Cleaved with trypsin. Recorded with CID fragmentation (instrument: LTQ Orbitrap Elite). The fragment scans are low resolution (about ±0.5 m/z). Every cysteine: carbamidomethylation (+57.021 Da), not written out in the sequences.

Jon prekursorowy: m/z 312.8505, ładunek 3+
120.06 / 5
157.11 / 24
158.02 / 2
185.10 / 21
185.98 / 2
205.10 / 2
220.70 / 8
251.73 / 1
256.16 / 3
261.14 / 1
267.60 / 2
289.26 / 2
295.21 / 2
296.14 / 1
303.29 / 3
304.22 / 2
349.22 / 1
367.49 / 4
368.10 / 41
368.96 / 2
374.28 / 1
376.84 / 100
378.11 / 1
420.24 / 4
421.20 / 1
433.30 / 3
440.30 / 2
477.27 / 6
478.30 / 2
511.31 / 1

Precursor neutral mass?
The m/z less the proton mass (1.00728), all multiplied by 3, is 935.530 Da.

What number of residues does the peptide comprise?
9 residues in total.

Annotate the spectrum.
| m/z | ion |
|---|---|
| 303.29 | y3 |
| 220.70 | y4²⁺ |
| 256.16 | y5²⁺ |
| 376.84 | y7²⁺ |
| 433.30 | y8²⁺ |
| 185.10 | b2 |
| 295.21 | b3-H2O |
| 157.11 | a2 or y1-H2O |

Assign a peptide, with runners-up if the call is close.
{"AIQLAHAGR": "99%"}

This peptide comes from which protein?
NADPH dehydrogenase (namA, A0A7V9Z3K7), residues 100 to 108.

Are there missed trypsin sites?
None present.

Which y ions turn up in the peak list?
y3, y4, y5, y7 and y8.